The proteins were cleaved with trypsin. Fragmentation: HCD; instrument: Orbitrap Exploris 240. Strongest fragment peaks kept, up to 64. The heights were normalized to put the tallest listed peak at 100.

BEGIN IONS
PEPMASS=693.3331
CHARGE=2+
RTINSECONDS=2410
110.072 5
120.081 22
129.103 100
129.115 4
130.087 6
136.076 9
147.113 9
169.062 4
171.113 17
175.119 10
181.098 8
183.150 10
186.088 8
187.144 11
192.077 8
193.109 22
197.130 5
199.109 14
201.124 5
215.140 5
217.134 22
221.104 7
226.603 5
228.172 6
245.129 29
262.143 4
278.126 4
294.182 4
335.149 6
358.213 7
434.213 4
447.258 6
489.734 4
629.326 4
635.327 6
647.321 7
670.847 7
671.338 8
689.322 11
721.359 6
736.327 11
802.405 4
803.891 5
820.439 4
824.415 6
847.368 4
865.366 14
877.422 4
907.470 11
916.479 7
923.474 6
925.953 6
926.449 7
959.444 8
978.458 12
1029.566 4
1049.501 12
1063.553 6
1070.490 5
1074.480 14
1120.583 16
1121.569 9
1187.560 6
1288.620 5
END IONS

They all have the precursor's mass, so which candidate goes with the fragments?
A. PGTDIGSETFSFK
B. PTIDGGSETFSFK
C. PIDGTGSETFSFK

Candidate B. Matched b and y ions by option: 4 for A, 8 for B and 4 for C.

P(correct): 99%
Assignments: 129.103 y_1-18, 120.081 F immonium, 171.113 a_2, 1074.480 y_10, 199.109 b_2, 147.113 y_1, 959.444 y_9, 181.098 b_2-18, 1187.560 y_11, 130.087 y_1-17, 1288.620 y_12, 294.182 y_2, 629.326 y_5